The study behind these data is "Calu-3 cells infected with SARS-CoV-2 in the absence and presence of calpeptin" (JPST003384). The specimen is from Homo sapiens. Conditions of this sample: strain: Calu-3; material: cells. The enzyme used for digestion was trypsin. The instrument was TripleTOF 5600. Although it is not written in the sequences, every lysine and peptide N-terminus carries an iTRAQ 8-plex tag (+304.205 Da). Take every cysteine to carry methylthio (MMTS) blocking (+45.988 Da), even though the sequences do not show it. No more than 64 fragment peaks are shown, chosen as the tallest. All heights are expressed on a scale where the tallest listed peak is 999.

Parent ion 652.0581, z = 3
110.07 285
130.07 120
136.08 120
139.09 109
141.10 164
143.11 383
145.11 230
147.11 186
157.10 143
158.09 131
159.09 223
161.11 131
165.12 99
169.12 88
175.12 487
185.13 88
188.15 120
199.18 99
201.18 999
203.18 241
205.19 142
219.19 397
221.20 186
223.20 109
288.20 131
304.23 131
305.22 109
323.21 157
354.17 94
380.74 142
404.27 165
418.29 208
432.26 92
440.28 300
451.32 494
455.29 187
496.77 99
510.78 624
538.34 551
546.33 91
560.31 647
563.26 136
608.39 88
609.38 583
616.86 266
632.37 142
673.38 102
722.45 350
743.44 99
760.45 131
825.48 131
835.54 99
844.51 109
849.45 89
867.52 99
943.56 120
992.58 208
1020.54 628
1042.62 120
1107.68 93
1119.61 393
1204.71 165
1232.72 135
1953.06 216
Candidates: {"VRAEMEVLLASK": "near certain"}
Elemental formula: C72[13C]14H152N22[15N]2O24S; Theoretical neutral mass: 1953.1542 Da; Matched intensity: 39%; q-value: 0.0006; Taxon: Homo sapiens; Stretches of unproven order: R2-E4, M5-E6
Matched peaks: 404.27 (b1), 451.32 (y1), 455.29 (int. EVLL), 510.78 (b6++), 538.34 (y2), 560.31 (b7++), 609.38 (y3), 616.86 (b8++), 673.38 (b9++), 722.45 (y4), 743.44 (b4-NH3), 760.45 (b4), 835.54 (y5), 1020.54 (b6), 1119.61 (b7), 1232.72 (b8)